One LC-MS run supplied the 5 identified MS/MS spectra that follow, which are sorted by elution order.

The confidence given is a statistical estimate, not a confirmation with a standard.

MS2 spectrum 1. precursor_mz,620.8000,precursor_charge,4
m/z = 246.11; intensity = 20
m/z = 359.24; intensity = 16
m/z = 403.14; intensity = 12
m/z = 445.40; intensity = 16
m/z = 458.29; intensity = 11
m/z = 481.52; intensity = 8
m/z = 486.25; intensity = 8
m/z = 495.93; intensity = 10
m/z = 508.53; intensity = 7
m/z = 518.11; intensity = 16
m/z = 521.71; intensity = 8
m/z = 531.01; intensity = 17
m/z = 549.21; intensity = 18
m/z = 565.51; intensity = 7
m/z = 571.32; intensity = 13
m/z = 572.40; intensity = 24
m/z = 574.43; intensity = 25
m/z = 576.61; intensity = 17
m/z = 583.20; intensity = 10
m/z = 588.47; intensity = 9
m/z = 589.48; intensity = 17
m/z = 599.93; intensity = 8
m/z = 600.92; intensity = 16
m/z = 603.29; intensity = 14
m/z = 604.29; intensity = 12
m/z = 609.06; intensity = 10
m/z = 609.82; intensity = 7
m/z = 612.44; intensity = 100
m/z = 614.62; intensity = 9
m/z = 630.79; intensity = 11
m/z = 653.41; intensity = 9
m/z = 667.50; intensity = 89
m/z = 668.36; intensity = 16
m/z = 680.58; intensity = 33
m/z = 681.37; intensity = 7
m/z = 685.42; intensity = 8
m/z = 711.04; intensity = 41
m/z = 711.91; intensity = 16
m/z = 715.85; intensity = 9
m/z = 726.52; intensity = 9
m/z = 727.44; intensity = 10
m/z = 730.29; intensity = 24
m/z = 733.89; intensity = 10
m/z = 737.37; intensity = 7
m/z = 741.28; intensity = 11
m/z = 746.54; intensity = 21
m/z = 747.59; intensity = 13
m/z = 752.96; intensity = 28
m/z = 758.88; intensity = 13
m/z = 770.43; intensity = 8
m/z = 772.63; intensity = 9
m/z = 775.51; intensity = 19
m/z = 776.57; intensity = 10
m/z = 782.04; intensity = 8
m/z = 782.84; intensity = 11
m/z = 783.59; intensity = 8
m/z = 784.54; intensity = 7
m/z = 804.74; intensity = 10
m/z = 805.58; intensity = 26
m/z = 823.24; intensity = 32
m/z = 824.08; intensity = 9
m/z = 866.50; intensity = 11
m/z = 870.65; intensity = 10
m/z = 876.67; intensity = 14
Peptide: KLPIFDGM[+15.9949]AASPEPM[+15.9949]HDIHDAR - 90%
Modifications: oxidation on M8 and oxidation on M15
Molecular formula: C107H166N30O34S2
Monoisotopic mass: 2479.1624 Da
Explained intensity: 23%
Backbone bonds with an ion: 6 of 21
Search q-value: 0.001
Protein match: Aconitate hydratase (acnA, U1GJL3)
Assignments:
- y2, 246.11
- y6, 726.52
- y11 2+, 667.50
- y12 2+, 711.04
- y13 2+, 746.54
- y14 2+, 782.04
- b10 2+, 531.01
- b11 2+, 574.43
- y13-H2O 2+, 737.37
- b11-H2O 2+, 565.51

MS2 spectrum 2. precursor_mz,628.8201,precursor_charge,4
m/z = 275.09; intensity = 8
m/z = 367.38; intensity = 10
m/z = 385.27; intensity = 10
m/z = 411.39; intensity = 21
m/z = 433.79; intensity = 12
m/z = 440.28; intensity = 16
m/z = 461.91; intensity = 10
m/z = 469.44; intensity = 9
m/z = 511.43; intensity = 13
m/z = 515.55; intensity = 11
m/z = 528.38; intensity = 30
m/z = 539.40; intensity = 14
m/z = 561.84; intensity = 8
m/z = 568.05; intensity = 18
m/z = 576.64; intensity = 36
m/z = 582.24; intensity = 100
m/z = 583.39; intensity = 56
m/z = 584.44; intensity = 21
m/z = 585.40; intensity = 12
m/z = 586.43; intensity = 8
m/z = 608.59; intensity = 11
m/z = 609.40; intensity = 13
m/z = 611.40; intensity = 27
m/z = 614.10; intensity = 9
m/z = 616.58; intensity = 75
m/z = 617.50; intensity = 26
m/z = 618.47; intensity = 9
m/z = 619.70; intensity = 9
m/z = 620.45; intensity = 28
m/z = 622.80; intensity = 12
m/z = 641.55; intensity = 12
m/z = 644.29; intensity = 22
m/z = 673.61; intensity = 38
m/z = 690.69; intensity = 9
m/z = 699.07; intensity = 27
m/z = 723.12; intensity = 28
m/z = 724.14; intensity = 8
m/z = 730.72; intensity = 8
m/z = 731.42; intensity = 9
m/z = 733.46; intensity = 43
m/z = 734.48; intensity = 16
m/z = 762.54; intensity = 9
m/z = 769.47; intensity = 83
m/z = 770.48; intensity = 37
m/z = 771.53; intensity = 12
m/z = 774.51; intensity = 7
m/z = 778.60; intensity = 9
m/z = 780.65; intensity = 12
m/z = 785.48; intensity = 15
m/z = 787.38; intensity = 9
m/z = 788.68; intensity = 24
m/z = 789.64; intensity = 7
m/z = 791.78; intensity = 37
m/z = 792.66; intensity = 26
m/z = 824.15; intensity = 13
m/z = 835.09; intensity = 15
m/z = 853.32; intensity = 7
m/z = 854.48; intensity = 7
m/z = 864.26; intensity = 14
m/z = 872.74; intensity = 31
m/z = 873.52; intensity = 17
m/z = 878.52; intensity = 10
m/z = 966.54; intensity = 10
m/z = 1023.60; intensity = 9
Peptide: KVQAGVWPADDNPLVNAPHPAC[+57.0215]R - 99%
Modifications: carbamidomethylation on C22
Molecular formula: C110H170N34O32S
Monoisotopic mass: 2511.2441 Da
Explained intensity: 38%
Backbone bonds with an ion: 9 of 22
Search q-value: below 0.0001
Assignments:
- y8 2+, 461.91
- y9 2+, 511.43
- y11 2+, 616.58
- y12 2+, 673.61
- y13 2+, 730.72
- y14 2+, 788.68
- y15 2+, 824.15
- y16 2+, 872.74
- y16 3+, 582.24
- b7, 769.47
- b7 2+, 385.27
- b8 2+, 433.79
- b9 2+, 469.44
- b12 2+, 641.55
- b16 2+, 853.32
- b7 M+1, 770.48

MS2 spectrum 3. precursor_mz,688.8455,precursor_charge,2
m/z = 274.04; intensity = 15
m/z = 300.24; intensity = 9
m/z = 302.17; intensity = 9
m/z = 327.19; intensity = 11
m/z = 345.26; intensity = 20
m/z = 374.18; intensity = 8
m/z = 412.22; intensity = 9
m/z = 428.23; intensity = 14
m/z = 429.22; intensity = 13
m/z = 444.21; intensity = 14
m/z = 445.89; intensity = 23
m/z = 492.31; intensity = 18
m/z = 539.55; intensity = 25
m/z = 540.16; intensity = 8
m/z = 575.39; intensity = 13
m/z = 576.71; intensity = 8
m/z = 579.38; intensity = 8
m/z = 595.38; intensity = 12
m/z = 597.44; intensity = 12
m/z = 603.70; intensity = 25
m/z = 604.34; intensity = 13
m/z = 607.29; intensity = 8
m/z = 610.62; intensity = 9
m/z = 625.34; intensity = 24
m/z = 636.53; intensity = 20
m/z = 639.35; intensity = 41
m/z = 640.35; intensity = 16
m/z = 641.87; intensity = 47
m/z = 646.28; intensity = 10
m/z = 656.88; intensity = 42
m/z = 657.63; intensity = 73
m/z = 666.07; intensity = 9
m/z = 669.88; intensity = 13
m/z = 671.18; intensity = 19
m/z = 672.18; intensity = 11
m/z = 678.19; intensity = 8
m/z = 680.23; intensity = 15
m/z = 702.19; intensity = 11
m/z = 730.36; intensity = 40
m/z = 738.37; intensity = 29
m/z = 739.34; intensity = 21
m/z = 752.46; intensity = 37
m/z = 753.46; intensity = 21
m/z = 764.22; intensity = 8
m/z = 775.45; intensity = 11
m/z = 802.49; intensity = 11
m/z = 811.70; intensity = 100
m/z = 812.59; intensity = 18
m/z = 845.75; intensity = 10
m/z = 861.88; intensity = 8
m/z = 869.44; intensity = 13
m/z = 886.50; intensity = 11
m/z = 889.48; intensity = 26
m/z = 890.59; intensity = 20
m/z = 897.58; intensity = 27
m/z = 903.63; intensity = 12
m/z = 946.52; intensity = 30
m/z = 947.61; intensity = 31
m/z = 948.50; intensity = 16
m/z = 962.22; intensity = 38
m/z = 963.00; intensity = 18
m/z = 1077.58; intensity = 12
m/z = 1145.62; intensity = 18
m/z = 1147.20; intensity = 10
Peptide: GIEMGHIFM[+15.9949]LGR - 99%
Modifications: oxidation on M9
Molecular formula: C60H97N17O16S2
Monoisotopic mass: 1375.6741 Da
Explained intensity: 28%
Backbone bonds with an ion: 8 of 11
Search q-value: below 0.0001
Protein match: Proline--tRNA ligase (proS, U1F940)
Assignments:
- y3, 345.26
- y4, 492.31
- y5, 639.35
- y6, 752.46
- y7, 889.48
- y8, 946.52
- y9, 1077.58
- y9 2+, 539.55
- b3, 300.24
- b6, 625.34
- b7, 738.37
- b10, 1145.62
- y3-H2O, 327.19
- b6-H2O, 607.29
- y5 M+1, 640.35
- y6 M+1, 753.46

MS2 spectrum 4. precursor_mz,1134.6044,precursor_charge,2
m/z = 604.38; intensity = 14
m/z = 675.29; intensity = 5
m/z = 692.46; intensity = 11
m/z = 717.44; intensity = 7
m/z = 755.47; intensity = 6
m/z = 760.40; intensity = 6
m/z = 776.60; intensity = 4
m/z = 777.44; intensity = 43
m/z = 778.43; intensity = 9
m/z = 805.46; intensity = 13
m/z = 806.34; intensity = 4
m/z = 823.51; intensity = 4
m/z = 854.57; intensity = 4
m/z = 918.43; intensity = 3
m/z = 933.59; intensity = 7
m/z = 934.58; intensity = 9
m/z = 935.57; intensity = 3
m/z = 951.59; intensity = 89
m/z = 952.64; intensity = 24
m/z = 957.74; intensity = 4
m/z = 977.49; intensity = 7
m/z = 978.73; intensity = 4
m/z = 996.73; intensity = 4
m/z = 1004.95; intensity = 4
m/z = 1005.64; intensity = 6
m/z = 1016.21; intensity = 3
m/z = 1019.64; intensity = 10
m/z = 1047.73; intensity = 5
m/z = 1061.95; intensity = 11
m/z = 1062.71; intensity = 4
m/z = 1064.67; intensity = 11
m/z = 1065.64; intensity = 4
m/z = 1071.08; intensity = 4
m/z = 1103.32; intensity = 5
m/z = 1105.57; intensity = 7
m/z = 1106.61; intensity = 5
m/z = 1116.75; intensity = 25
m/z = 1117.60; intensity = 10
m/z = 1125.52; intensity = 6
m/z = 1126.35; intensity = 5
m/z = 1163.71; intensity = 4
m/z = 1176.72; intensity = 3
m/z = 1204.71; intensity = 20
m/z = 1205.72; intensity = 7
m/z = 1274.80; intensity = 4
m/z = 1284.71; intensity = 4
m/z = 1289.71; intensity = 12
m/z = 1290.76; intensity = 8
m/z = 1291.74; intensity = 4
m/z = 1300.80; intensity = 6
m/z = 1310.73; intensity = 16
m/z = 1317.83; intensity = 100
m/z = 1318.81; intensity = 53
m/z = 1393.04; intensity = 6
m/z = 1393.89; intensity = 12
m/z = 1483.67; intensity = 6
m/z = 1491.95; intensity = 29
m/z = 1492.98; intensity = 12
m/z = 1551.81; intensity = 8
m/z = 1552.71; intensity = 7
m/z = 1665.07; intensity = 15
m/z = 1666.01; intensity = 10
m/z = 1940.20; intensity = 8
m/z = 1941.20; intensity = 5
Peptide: RGDYLGDTVQVIPHITNEIK - 99%
Modifications: none
Molecular formula: C100H162N28O32
Monoisotopic mass: 2267.1910 Da
Explained intensity: 74%
Backbone bonds with an ion: 10 of 19
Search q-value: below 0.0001
Protein match: CTP synthase (pyrG, U1GHT5)
Assignments:
- y5, 604.38
- y6, 717.44
- y7, 854.57
- y8, 951.59
- y9, 1064.67
- y10, 1163.71
- y13, 1491.95
- y17, 1940.20
- b7, 777.44
- b9, 977.49
- b10, 1105.57
- b11, 1204.71
- b12, 1317.83
- b14, 1551.81
- b15, 1665.07
- b19 2+, 1061.95
- y8-H2O, 933.59
- y8-NH3, 934.58
- y11-NH3, 1274.80
- b7-NH3, 760.40
- b12-NH3, 1300.80
- a11, 1176.72
- a12, 1289.71
- b7 M+1, 778.43
- y8-NH3 M+1, 935.57
- y8 M+1, 952.64
- y9 M+1, 1065.64
- b10 M+1, 1106.61
- b11 M+1, 1205.72
- b12 M+1, 1318.81
- y13 M+1, 1492.98
- b14 M+1, 1552.71
- b15 M+1, 1666.01
- y17 M+1, 1941.20

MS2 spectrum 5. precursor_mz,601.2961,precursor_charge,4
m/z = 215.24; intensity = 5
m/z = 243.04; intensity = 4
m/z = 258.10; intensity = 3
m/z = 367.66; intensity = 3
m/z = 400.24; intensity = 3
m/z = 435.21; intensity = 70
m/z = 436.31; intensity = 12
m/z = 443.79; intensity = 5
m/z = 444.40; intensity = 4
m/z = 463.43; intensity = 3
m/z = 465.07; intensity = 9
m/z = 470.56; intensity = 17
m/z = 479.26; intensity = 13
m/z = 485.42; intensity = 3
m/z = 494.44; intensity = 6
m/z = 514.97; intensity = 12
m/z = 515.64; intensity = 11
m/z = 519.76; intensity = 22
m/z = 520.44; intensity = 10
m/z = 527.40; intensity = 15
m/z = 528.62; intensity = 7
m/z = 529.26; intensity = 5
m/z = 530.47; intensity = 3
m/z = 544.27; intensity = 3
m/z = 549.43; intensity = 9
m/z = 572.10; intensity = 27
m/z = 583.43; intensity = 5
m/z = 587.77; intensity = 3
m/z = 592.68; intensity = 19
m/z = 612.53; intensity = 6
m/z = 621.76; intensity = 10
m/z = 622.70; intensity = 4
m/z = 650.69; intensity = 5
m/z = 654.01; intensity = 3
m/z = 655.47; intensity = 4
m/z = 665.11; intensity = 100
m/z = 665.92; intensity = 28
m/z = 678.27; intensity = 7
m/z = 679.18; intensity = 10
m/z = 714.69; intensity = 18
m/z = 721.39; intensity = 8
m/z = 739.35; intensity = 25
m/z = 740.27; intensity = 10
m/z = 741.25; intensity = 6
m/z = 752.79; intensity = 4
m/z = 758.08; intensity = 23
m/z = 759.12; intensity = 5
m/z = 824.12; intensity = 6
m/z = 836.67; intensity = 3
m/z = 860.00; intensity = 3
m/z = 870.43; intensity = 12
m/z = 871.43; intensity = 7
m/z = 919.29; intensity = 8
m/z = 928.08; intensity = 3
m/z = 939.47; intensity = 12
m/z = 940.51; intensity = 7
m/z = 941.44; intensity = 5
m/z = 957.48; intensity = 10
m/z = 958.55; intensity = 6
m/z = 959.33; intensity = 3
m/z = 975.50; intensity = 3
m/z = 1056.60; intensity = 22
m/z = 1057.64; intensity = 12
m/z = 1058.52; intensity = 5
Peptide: EIGGRDEMSVWLTEHNLPYR - 99%
Modifications: none
Molecular formula: C105H160N30O33S
Monoisotopic mass: 2401.1485 Da
Explained intensity: 52%
Backbone bonds with an ion: 11 of 19
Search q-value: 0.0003
Protein match: Argininosuccinate synthase (argG, U1GJC9)
Assignments:
- y3, 435.21
- y6 2+, 400.24
- y7 2+, 465.07
- y9 2+, 572.10
- y10 2+, 665.11
- y11 2+, 714.69
- y12 2+, 758.08
- y13 3+, 549.43
- y14 3+, 592.68
- b2, 243.04
- b16 2+, 928.08
- b7-H2O, 739.35
- b8-H2O, 870.43
- b9-H2O, 957.48
- b11-H2O 2+, 621.76
- a2, 215.24
- y3 M+1, 436.31
- b7-H2O M+1, 740.27
- b9-H2O M+1, 958.55

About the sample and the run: Source organism: Cutibacterium granulosum DSM 20700. Proteins were digested with trypsin. Mass spectrometer: Orbitrap Fusion Lumos. Fragmentation method: CID. Fragment masses are of low resolution, good to about 0.5 m/z.